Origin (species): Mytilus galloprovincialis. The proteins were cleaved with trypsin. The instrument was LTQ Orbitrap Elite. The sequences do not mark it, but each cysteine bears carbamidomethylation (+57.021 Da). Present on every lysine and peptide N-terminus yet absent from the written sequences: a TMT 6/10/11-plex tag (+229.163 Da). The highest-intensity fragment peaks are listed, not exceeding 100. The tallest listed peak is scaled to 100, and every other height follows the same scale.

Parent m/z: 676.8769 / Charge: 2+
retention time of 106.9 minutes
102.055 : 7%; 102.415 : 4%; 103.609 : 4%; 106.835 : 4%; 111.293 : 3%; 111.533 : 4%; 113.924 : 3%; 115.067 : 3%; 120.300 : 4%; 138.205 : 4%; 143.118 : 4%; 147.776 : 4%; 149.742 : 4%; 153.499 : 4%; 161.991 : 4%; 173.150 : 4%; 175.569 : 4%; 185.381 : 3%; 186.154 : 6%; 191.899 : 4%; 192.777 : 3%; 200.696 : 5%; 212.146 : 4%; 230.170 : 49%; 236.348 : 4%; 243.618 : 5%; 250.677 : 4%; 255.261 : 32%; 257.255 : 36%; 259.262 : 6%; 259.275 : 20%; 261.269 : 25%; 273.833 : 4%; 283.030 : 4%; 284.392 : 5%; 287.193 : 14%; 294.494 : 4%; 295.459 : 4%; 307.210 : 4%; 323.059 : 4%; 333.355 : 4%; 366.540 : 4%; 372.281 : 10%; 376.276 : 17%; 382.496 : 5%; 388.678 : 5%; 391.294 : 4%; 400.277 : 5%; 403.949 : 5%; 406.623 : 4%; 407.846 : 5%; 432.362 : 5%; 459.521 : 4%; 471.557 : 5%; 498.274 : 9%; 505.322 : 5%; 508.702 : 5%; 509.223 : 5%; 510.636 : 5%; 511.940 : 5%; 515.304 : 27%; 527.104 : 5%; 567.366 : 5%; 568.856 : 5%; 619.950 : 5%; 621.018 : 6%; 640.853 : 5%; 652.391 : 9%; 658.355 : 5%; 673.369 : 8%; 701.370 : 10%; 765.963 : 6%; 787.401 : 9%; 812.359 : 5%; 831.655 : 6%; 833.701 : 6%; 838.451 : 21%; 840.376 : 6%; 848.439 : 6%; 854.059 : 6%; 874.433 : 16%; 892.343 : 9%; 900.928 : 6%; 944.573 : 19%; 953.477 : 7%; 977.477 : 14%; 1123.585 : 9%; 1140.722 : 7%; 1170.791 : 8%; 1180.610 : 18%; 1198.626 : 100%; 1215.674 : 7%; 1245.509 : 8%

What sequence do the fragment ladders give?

Converting the precursor at m/z 676.8769 (2+) to neutral mass gives 1351.739 Da.

y fragments, read from the C-terminus, starting with one water and one proton (19.018):
y1 376.276: +357.258 = K(+229.16)
y2 505.322: +129.046 = E
y3 652.391: +147.069 = F
y? 838.451: +186.060 = a gap consistent with W, or A + D, or E + G
y? 953.477: +115.026 = D
Gap between the last y ion and the whole peptide (MH+): 399.27 = a gap consistent with A + V, or G + L/I, after taking off the terminal +229.16

We read the b series from the N-terminus, starting from a proton (1.007):
b1 287.193: +286.186 = G with the terminal +229.16
b2 400.277: +113.084 = L/I
b3 515.304: +115.027 = D
b? 701.370: +186.066 = a gap consistent with W, or A + D, or E + G
b? 848.439: +147.069 = F
b? 977.477: +129.038 = E
The last b ion falls 357.26 short of MH+ minus water, which corresponds to K(+229.16)

From these steps alone: GLD<gap 186.066>FEK. L = Leu or Ile.

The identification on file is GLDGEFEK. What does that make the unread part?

GE weighs 186.064, for the gap of 186.066.
Total: 1351.739 Da calculated, 1351.739 Da from the precursor.

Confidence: 0.99
Peak identities: 376.276 is y1, 505.322 is y2, 652.391 is y3, 838.451 is y5, 953.477 is y6, 287.193 is b1, 400.277 is b2, 515.304 is b3, 701.370 is b5, 848.439 is b6, 977.477 is b7, 372.281 is a2, 673.369 is a5, 102.055 is imm E, 230.170 is whole tag